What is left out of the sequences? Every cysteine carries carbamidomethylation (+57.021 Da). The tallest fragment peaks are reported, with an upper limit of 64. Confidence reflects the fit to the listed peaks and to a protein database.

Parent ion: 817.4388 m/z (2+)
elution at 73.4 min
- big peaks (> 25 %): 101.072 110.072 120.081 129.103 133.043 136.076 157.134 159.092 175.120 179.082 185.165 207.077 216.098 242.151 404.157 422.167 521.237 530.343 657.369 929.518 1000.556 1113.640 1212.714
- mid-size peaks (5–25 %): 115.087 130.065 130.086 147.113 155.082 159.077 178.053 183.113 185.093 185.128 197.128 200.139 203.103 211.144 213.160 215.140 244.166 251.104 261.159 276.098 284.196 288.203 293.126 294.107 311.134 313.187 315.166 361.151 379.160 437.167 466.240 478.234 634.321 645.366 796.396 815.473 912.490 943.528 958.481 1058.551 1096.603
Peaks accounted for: y1 +R at 175.120, y2 +L at 288.203, y4 +NK at 530.343, y5 +D at 645.366, y7 +GL at 815.473, y8 +N at 929.518, y9 +A at 1000.556, y10 +L at 1113.640, y11 +V at 1212.714, b1 +(+43.01)-Y at 207.077, b2 +S at 294.107, b3 +Q at 422.167, b4 +V at 521.237, b5 +L at 634.321, y8-NH3 at 912.490, y10-NH3 at 1096.603, b2-H2O at 276.098, b3-H2O at 404.157, a1 at 179.082, internal LA-CO at 157.134, internal LA at 185.128, internal VL-CO at 185.165, internal VL at 213.160, internal SQ at 216.098, internal VLA at 284.196, internal SQV at 315.166, immonium Q at 101.072, immonium Y at 136.076
Putative peptide: (+43.01)-YSQVLANGLDNKLR
Probability: 0.99
Modifications: carbamylation on the N-terminus | Calculated monoisotopic mass: 1632.8584 Da | Precursor error: +2.9 ppm | Backbone bonds with an ion: 11 of 13 | Measured neutral mass: 1632.863 Da | Order not shown by the fragments: G8-L9, N11-K12

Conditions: This one is from Homo sapiens. Sample details: material: colon tissue; method: LC-MS/MS, Q Exactive HF. Peptides were produced with trypsin as the protease. Peptides were fragmented with HCD.